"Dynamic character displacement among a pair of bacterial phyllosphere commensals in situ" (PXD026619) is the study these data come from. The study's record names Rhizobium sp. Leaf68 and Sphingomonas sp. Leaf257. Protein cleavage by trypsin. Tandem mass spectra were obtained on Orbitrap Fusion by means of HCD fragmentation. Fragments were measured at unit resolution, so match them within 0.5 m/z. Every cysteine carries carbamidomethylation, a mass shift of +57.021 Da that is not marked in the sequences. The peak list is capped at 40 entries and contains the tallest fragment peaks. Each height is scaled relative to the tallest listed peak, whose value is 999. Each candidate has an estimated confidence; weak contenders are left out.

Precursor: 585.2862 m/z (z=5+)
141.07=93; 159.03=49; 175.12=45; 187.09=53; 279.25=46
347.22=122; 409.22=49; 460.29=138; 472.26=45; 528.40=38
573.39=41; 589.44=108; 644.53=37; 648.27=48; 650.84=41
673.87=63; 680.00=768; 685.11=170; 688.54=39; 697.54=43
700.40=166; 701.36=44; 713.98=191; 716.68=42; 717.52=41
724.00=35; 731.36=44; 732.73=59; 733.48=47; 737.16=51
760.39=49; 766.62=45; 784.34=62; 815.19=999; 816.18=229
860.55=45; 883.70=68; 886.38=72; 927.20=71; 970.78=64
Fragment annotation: 175.12 is y1+ +R; 347.22 is y3+ +AT; 460.29 is y4+ +L; 573.39 is y5+ +L; 644.53 is y6+ +A; 860.55 is y8+ +ES; 766.62 is y13++; 815.19 is y14++ +P; 883.70 is y15++ +H; 589.44 is y15+++; 927.20 is y16++ +S; 680.00 is y18+++ +PS; 187.09 is b2+ +AD; 472.26 is b4+ +ER; 886.38 is b8+
Likeliest peptide: ADERIEGDPSSHPVWRDDESALLATR (prob. 0.99)
Molecular formula: C123H192N38O45
Precursor mass error: +1.4 ppm
Cleavages seen: 13 of 25
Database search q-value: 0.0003
Observed mass: 2921.395 Da